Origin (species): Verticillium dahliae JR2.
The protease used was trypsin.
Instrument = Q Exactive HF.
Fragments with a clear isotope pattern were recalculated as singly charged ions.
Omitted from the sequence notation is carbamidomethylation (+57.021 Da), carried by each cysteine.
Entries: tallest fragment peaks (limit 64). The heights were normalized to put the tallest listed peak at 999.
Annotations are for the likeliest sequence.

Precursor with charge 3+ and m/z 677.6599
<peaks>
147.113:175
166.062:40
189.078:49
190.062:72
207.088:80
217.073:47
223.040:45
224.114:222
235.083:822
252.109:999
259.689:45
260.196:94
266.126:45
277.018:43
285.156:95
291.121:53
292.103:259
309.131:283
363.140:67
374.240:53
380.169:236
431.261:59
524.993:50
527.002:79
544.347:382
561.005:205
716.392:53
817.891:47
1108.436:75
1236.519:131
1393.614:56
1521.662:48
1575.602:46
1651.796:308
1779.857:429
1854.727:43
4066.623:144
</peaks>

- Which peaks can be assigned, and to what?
  147.11 = y1, 260.20 = y2, 374.24 = y3, 431.26 = y4, 544.35 = y5, 716.39 = y7, 1651.80 = y15, 1779.86 = y17, 252.11 = b2, 309.13 = b3, 380.17 = b4, 817.89 = y15-NH3++, 235.08 = b2-NH3, 291.12 = b3-H2O, 292.10 = b3-NH3, 363.14 = b4-NH3, 224.11 = a2, 266.13 = int(HGA), 285.16 = int(LGN)

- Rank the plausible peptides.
  NHGAPSDEDRHVGDLGNIK (prob. 0.99)